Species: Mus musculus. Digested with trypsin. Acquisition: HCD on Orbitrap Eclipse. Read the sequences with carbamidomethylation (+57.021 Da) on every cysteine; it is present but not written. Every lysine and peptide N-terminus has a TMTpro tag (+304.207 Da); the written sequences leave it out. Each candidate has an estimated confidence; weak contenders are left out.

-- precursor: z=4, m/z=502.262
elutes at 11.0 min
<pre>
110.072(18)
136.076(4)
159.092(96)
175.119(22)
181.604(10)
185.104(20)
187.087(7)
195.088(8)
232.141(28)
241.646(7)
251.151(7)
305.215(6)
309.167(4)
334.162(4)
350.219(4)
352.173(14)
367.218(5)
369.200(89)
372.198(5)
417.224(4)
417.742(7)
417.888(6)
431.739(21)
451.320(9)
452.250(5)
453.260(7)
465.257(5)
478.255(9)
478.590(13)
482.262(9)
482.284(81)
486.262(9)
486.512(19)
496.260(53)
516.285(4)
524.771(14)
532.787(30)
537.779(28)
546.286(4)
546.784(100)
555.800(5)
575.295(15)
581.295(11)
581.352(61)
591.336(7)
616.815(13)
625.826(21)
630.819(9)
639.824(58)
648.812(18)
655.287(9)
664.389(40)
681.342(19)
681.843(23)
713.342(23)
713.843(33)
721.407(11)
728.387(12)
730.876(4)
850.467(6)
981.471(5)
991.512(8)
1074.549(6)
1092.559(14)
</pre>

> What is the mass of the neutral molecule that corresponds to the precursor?
It comes to 2005.019 Da, via (m/z − 1.00728) × 4.

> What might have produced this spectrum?
1) RNSAEETWM[Oxidation]VIHGR - high, 99%

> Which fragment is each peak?
110.072 H immonium | 159.092 W immonium | 175.119 y1 | 185.104 y3++ | 195.088 internal HG | 232.141 y2 | 241.646 y4++ | 251.151 internal IH | 305.215 whole tag | 350.219 internal VIH | 352.173 y3-NH3 | 367.218 b4++ | 369.200 y3 | 431.739 b5++ | 465.257 y4-NH3 | 482.284 y4 | 486.262 precursor-CH4SO++++ | 486.512 precursor-CH4SO++++ 13C | 496.260 b6++ | 537.779 b7-H2O++ | 546.784 b7++ | 581.352 y5 | 630.819 b8-H2O++ | 639.824 b8++ | 664.389 y6-CH4SO | 713.342 b9++ | 713.843 b9++ 13C | 728.387 y6 | 850.467 y7-CH4SO | 991.512 b6 | 1074.549 b7-H2O | 1092.559 b7

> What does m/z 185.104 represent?
That's y3++ at m/z 185.104, in other words the last 3 residues (HGR), charge 2+.

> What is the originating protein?
Cytochrome b5 type B (Cyb5b, Q9CQX2), residues 31 to 44.

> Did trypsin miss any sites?
The enzyme failed to cut after R1, giving a count of 1.